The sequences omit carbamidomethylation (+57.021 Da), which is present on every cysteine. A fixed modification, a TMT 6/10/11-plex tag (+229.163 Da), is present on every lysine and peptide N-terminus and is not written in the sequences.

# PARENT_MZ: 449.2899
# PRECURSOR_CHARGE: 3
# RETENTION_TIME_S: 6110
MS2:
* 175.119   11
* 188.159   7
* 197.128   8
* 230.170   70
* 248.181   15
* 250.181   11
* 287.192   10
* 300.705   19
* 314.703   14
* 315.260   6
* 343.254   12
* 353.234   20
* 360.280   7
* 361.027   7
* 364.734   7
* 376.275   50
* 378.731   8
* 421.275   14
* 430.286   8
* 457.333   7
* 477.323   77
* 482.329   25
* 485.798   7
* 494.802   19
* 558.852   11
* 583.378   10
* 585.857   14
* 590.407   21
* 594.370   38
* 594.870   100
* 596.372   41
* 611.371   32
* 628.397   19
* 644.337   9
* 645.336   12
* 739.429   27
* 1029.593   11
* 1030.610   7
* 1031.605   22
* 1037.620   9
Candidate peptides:
- LREQLTK (very strong, 99%)
PTMs: only the fixed ones; Precursor mass error: -1.2 ppm; Share of listed intensity explained: 47%; Bond coverage: 6 of 6; Source protein: Kinesin-like protein KIF13B (KIF13B, Q9NQT8); Taxon: Homo sapiens; Neutral mass: 1344.848 Da; Order not shown by the fragments: none
Matched peaks:
376.275 → y1
477.323 → y2
590.407 → y3
343.254 → b1
250.181 → b2²⁺
628.397 → b3
314.703 → b3²⁺
378.731 → b4²⁺
485.798 → b6²⁺
287.192 → y3-NH3²⁺
482.329 → b2-NH3
611.371 → b3-NH3
739.429 → b4-NH3
315.260 → a1
230.170 → tag ion

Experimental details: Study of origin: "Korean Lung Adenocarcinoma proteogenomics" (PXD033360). The sample comes from Homo sapiens. Enzyme used for proteolysis: trypsin. Instrument: Q Exactive; fragmentation: HCD.